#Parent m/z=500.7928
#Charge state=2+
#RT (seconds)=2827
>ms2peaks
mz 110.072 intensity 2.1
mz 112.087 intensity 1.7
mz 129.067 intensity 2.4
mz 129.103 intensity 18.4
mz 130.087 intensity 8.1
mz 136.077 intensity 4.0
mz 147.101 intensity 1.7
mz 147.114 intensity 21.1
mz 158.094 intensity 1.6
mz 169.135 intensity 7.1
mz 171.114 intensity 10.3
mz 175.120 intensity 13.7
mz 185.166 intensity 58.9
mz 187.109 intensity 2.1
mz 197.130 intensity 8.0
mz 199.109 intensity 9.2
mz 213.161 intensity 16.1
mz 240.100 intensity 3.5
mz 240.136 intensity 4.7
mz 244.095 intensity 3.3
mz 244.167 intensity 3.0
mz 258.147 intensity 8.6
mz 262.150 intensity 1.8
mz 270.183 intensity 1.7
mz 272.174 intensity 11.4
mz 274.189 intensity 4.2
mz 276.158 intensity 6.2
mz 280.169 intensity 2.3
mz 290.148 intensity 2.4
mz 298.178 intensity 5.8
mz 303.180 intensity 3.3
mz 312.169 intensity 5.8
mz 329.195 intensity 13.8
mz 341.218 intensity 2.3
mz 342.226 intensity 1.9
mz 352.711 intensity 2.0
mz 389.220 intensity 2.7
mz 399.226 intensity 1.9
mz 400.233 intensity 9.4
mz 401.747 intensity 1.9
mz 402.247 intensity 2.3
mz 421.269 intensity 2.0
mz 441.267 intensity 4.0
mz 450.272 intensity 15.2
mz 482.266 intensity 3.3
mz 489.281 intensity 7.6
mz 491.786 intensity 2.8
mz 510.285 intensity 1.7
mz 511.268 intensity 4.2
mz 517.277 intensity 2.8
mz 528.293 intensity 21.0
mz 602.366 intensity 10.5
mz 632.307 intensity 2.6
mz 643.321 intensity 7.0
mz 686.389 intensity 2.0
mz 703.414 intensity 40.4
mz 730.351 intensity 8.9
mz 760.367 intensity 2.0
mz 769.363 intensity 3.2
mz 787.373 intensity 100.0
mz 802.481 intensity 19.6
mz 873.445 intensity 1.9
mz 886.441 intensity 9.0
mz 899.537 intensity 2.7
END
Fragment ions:
112.087,imm R-NH3
158.094,y1-NH3
171.114,a2
175.120,y1
199.109,b2
270.183,a3
280.169,b3-H2O
298.178,b3
303.180,y2
399.226,b4
401.747,y6^2+
441.267,y7-H2O^2+
450.272,y7^2+
489.281,y3
491.786,precursor-H2O^2+
602.366,y4
686.389,y5-NH3
703.414,y5
802.481,y6
899.537,y7
Plausible peptides: {"TPVTLK[Carboxymethyl]QR": "75%", "something else": "25%"}

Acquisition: Sampled organism(s): Homo sapiens. Experimental condition: material: immortalized podocytes, streptavidin pulldown; treatment: BioID bait Rac1; genotype: wild type. Digestion enzyme: trypsin. The spectra were recorded on Orbitrap Fusion.